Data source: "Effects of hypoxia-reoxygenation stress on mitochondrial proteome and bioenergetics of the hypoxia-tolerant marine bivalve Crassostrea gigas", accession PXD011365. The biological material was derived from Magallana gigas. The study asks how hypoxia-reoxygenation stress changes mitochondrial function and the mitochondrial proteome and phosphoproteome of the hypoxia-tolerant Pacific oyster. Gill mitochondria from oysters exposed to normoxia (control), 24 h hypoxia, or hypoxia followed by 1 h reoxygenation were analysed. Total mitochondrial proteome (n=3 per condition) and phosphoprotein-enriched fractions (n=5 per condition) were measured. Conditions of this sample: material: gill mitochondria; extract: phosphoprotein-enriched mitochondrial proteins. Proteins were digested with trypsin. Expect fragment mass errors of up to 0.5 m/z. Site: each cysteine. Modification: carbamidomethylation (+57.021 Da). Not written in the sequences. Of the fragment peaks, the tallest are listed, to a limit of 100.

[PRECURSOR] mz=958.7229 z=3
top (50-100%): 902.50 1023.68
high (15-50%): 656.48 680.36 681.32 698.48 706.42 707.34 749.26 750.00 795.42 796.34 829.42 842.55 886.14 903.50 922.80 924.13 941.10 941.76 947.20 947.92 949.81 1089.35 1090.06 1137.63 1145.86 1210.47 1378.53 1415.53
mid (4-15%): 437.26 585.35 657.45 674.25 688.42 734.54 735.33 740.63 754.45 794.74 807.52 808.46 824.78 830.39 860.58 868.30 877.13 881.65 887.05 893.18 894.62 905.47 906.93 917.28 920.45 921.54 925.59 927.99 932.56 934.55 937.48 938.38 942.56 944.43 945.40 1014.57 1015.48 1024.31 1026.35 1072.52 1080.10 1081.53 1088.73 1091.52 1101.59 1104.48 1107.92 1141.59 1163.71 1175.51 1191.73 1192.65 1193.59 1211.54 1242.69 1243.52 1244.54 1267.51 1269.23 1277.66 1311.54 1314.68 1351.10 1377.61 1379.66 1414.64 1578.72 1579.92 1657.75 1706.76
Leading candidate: LSQQQLMDCSWGEGNNACDGGEDFR - very strong
Modified residues: only the fixed ones; Calculated mass: 2873.1439 Da; Error: +1.0 ppm; Explained intensity: 30%; Bond coverage: 12 of 24; Neutral mass: 2873.147 Da; Order not fixed by the main ion series: L1-Q5, G12-E13, G14-N16, A17-C18, G20-E22, D23-R25
Peak labels:
437.26  y3
585.35  b5
656.48  y12^2
680.36  y6
681.32  y6 13C
698.48  b6
749.26  y14^2
795.42  y7
829.42  b7
830.39  b7 13C
842.55  y15^2
886.14  y16^2
938.38  y8-17
944.43  b8
1023.68  y18^2
1026.35  y9
1089.35  y19^2 or b19-18^2
1104.48  b9
1145.86  y20^2
1191.73  b10
1311.54  y12
1377.61  b11